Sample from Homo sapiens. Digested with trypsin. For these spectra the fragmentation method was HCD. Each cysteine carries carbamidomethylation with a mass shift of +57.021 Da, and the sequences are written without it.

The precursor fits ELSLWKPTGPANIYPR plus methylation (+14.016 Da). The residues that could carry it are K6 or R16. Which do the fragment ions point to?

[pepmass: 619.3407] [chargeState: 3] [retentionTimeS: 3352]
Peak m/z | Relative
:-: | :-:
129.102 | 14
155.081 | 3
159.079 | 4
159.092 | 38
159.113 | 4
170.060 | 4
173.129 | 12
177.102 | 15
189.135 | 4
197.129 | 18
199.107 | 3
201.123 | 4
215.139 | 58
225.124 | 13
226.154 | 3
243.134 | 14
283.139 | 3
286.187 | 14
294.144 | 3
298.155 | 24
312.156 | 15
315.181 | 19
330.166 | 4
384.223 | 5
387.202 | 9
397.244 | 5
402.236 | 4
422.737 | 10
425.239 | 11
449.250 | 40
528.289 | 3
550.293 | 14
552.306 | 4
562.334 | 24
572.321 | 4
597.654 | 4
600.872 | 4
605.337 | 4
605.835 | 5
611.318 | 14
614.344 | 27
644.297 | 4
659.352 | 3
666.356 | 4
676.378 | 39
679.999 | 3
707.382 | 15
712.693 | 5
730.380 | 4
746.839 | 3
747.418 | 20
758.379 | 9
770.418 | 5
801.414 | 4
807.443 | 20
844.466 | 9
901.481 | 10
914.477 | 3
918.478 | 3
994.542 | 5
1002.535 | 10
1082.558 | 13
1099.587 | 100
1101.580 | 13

Checked against y3 at 449.250, y5 at 676.378 and y10 at 1099.587: R16 fits, no fit for K6. Answer: R16 (ELSLWKPTGPANIYPR(me)).

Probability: 99%
Explained peaks:
- 155.081: internal-GP
- 159.092: imm(W)
- 173.129: internal-LS-CO
- 189.135: y1
- 199.107: internal-PT
- 201.123: internal-LS
- 215.139: a2
- 225.124: b2-H2O
- 226.154: internal-KP
- 243.134: b2
- 283.139: internal-PAN
- 286.187: y2
- 312.156: b3-H2O
- 315.181: internal-WK
- 330.166: b3
- 384.223: internal-KPTG
- 387.202: internal-SLW
- 422.737: y7++
- 425.239: b4-H2O
- 449.250: y3
- 550.293: y10++
- 562.334: y4
- 605.337: y11-H2O++
- 605.835: y11-NH3++
- 611.318: b5-H2O
- 614.344: y11++
- 659.352: y5-NH3
- 676.378: y5
- 707.382: y12++
- 747.418: y6
- 807.443: y14++
- 844.466: y7
- 901.481: y8
- 994.542: b9-H2O
- 1002.535: y9
- 1082.558: y10-NH3
- 1099.587: y10